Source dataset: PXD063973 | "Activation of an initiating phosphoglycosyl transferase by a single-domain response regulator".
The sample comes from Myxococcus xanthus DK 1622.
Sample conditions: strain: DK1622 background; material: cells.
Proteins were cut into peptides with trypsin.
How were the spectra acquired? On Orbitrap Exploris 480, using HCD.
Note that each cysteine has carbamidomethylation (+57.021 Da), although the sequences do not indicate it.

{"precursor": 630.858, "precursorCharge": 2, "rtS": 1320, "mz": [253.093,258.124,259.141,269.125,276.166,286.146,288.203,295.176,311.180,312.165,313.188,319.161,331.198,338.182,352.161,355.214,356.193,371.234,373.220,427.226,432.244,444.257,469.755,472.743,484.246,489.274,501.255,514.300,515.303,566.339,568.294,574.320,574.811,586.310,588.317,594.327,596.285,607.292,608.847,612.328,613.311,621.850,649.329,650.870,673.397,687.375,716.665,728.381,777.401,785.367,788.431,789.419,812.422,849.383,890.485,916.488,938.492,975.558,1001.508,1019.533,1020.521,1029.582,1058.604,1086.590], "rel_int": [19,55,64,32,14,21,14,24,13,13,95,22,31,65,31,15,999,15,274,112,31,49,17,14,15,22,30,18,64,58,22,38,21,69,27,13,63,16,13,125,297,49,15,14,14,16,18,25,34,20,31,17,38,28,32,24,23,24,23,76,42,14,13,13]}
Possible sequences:
1. ERTYVPNLLR: 0.90
Theoretical neutral mass: 1259.6986 Da
Explained intensity: 6%
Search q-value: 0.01
Neutral mass: 1259.701 Da
Annotated peaks: 269.125 [b2-NH3], 286.146 [b2], 288.203 [y2], 566.339 [y9++], 621.850 [parent-H2O++], 649.329 [b5], 975.558 [y8], 1086.590 [b9]